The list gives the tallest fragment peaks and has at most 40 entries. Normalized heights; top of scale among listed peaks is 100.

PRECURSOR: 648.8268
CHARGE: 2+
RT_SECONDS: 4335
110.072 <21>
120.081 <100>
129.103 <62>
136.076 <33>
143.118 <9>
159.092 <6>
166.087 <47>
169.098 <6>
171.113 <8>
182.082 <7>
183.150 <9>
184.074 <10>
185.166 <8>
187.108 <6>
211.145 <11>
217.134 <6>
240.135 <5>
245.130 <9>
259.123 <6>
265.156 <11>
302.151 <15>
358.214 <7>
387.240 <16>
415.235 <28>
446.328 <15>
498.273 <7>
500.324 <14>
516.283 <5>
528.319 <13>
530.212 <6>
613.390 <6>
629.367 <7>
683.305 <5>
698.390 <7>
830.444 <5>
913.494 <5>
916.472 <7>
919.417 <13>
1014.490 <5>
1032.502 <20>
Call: IPFGITSNSDVF
Chance of being right: 99%
Competing matches: -
Modified residues: none; Share of listed intensity explained: 60%; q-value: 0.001; Taxon: Homo sapiens; Measured neutral mass: 1295.639 Da; Order taken from the database: I1-P2, S7-N8, S9-D10
Peak assignments:
ion	m/z
imm F	120.081
y1	166.087
b4	415.235
b10	1032.502
a4	387.240
PFG internal	302.151
a5	500.324
b5	528.319
y2	265.156
b2	211.145
PF internal	245.130
a2	183.150
GI-CO internal	143.118
GI internal	171.113
b3	358.214
b7-H2O	698.390
b6	629.367
PF-CO internal	217.134
PFGIT internal	516.283
b10-H2O	1014.490
b8	830.444

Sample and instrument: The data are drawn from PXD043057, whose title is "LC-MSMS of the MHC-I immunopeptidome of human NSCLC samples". Organism: Homo sapiens. Recorded for this sample: material: lung tumor tissue; clinical group: non-small cell lung carcinoma; extract: MHC class I immunoprecipitation (W6/32), eluted peptides. Data were acquired on peptides that had not been treated with a protease. Instrument = orbitrap.